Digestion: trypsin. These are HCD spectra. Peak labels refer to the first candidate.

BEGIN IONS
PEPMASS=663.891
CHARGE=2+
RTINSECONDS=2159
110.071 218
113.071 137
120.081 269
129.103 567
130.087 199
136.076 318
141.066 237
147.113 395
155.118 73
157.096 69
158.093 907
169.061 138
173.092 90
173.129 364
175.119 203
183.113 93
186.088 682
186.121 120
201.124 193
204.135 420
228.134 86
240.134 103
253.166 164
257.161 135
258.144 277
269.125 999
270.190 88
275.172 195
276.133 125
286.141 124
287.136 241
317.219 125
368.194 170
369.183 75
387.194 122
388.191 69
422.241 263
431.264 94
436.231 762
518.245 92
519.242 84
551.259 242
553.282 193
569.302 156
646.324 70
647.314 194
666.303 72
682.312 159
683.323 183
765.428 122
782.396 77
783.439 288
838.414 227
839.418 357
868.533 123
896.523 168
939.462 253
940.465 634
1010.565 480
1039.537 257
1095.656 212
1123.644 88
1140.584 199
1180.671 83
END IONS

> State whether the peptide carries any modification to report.
The answer is no.

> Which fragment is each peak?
{"y1-H2O": 129.10, "y1-NH3": 130.09, "y1": 147.11, "y2": 204.14, "b2-NH3": 253.17, "b2": 270.19, "y3": 317.22, "y4": 431.26, "b5": 569.30, "b7-H2O": 765.43, "b7": 783.44, "a8": 868.53, "b8": 896.52, "b9": 1010.57, "a10": 1095.66, "b10": 1123.64, "b11": 1180.67}

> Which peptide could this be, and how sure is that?
IRPSDITINIGK 99%